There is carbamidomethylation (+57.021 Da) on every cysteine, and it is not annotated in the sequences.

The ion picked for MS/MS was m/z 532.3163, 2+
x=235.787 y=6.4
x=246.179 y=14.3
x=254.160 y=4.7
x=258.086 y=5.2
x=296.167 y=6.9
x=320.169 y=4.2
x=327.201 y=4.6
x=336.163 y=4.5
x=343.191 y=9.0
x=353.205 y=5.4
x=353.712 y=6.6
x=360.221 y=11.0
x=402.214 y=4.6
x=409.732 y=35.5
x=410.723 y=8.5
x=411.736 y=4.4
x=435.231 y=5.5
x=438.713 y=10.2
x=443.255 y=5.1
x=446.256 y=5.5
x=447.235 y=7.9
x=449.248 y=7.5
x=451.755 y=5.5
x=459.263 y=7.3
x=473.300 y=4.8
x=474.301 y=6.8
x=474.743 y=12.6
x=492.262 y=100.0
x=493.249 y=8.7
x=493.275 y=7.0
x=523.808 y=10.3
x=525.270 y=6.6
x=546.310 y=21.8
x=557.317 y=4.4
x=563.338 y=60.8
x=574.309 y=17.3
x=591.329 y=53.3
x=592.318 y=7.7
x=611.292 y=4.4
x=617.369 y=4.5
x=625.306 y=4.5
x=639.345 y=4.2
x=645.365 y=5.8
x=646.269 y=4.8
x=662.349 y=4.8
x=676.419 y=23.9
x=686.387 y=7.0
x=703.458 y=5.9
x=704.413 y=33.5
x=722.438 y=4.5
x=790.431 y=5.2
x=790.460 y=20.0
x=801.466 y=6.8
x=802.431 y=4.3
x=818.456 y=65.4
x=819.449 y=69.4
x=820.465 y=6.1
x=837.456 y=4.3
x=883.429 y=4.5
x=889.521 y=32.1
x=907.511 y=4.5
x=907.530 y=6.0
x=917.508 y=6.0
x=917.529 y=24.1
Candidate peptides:
- RPTHVINVK - 99%
Modifications: none
Precursor error: -11.1 ppm
Share of listed intensity explained: 63%
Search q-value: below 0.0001
Neutral mass: 1062.618 Da
Residues whose order the peaks leave open: T3-H4
Labelled peaks: 246.179 -> y2 +VK; 360.221 -> y3 +N; 473.300 -> y4 +I; 907.530 -> y8; 254.160 -> b2 +RP; 492.262 -> b4 +TH; 591.329 -> b5 +V; 296.167 -> b5++; 704.413 -> b6 +I; 818.456 -> b7 +N; 409.732 -> b7++; 917.529 -> b8 +V; 459.263 -> b8++; 343.191 -> y3-NH3; 889.521 -> y8-H2O; 574.309 -> b5-NH3; 563.338 -> a5; 676.419 -> a6; 790.460 -> a7; 523.808 -> p-NH3++; 327.201 -> internal VIN; 336.163 -> internal PTH; 435.231 -> internal PTHV

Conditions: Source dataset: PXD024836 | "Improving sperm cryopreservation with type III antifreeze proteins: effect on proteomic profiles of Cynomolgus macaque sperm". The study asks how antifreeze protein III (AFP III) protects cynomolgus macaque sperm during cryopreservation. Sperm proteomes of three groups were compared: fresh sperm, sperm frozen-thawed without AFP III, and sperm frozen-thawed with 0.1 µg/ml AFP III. Experimental condition: organism: Macaca fascicularis; material: sperm. Digestion: trypsin. Source instrument: timsTOF Pro.